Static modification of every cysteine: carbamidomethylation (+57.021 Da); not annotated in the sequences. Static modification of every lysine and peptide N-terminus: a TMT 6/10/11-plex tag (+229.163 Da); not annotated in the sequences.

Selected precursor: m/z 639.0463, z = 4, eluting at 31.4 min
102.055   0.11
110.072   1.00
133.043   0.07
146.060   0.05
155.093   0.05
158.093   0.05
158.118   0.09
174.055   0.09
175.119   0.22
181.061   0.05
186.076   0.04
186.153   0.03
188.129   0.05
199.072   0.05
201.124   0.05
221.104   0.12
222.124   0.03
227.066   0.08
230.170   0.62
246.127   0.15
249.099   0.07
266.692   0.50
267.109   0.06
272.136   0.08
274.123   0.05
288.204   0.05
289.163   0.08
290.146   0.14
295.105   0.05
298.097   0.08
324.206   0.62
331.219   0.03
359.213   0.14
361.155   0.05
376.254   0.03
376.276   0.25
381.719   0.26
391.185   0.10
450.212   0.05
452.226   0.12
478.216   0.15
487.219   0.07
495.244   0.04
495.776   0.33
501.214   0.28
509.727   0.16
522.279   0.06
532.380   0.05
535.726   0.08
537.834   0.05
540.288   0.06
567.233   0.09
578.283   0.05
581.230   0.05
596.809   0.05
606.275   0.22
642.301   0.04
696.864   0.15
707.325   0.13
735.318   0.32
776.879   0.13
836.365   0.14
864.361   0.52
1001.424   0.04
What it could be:
#1 CSQ(+0.98)EEHCLSSDLDDDRK, 75%
#2 something else, 25%
Annotation:
102.055	immonium E
110.072	immonium H
133.043	immonium C(cam)
201.124	int LS
230.170	tag ion
246.127	int CL-28
249.099	int EH-18
266.692	y2(2+)
267.109	int EH
272.136	int DR
274.123	int CL
298.097	int HC
324.206	y3(2+)
361.155	int CLS
376.276	y1
381.719	y4(2+)
495.776	y6(2+)
501.214	b6(2+)
532.380	y2
578.283	a3
581.230	b7(2+)
596.809	y8(2+)
606.275	b3
696.864	y10(2+)
707.325	a4
735.318	b4
776.879	y11(2+)
836.365	a5
864.361	b5
1001.424	b6

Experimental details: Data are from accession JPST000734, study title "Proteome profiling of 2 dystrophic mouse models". The specimen is from Mus musculus. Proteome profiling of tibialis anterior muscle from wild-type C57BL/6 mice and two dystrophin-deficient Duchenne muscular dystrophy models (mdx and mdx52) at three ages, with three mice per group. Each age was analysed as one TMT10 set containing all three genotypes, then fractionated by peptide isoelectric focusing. Sample details: strain: C57BL/6 background; material: tibialis anterior muscle; health: mixed: healthy and Duchenne muscular dystrophy models; multiplexed genotypes: wild type, mdx, mdx52 (3 mice each); fraction: IEF fraction 17. The protein sample was treated with trypsin for digestion. The instrument in this experiment was Q Exactive; ions were fragmented by HCD.